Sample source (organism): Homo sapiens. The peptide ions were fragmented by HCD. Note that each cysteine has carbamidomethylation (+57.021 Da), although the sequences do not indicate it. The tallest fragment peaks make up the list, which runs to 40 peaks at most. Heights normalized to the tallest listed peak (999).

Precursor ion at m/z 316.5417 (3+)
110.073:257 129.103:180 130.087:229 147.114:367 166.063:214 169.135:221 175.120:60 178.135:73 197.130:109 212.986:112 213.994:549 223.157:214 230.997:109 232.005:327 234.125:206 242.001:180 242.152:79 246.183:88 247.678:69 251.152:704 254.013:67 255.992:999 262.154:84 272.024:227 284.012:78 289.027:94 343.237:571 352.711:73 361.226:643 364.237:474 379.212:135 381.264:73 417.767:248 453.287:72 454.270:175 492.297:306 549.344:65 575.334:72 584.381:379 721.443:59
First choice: ILHIQPVK
Estimated confidence: firm, 99%
Mods: none
Chemical formula: C45H78N12O10
Error: +7.2 ppm
Intensity explained: 46%
Cleavages seen: 6 of 7
Source protein: tRNA wybutosine-synthesizing protein 2 homolog (TRMT12, Q53H54)
Location: 419-426
Taxon: Homo sapiens
Precursor neutral mass: 946.603 Da
Order taken from the database: I4-Q5
Peak labels:
- y(1) +K, 147.114
- y(2) +V, 246.183
- y(3) +P, 343.237
- y(5) +IQ, 584.381
- y(6) +H, 721.443
- y(6)++, 361.226
- y(7)++ +L, 417.767
- b(3) +ILH, 364.237
- y(1)-H2O, 129.103
- y(1)-NH3, 130.087
- y(4)-H2O, 453.287
- y(4)-NH3, 454.270
- y(6)-NH3++, 352.711
- int(HIQ), 379.212
- int(LHIQ), 492.297
- Imm-H, 110.073